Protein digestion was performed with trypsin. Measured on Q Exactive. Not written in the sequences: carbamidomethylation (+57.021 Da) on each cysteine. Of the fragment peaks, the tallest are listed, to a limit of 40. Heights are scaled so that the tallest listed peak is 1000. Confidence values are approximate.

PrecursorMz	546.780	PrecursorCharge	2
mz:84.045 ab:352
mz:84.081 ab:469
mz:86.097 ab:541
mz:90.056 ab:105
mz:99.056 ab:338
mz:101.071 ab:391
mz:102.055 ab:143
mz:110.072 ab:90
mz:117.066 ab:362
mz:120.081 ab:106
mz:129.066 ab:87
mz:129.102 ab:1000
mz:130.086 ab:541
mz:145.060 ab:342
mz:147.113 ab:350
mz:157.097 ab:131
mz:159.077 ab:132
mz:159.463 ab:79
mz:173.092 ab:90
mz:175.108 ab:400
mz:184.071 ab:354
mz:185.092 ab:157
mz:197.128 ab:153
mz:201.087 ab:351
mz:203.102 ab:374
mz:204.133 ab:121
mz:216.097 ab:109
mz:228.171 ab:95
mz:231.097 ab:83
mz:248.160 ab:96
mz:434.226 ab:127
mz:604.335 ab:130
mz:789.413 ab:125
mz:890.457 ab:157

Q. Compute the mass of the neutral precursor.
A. (m/z − 1.00728) × 2 = 1091.545 Da.

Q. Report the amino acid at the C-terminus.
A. K, lysine.

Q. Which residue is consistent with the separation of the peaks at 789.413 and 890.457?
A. The gap amounts to 101.044; the matching residue is threonine (T) at residue mass 101.048.

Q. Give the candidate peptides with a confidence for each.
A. TTTGQGLGTEK (confidence 99%)

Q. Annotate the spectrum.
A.
mz,ion
129.102,y1-H2O+
86.097,imm L/I
130.086,y1-NH3+
84.081,imm K-NH3
175.108,a2+
101.071,imm Q
203.102,b2+
84.045,imm E-H2O
147.113,y1+
185.092,b2-H2O+
890.457,y9+
102.055,imm E
604.335,y6+
434.226,y4+
789.413,y8+

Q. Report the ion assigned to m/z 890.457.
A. m/z 890.457: y9+, the last 9 residues (TGQGLGTEK), charge 1+.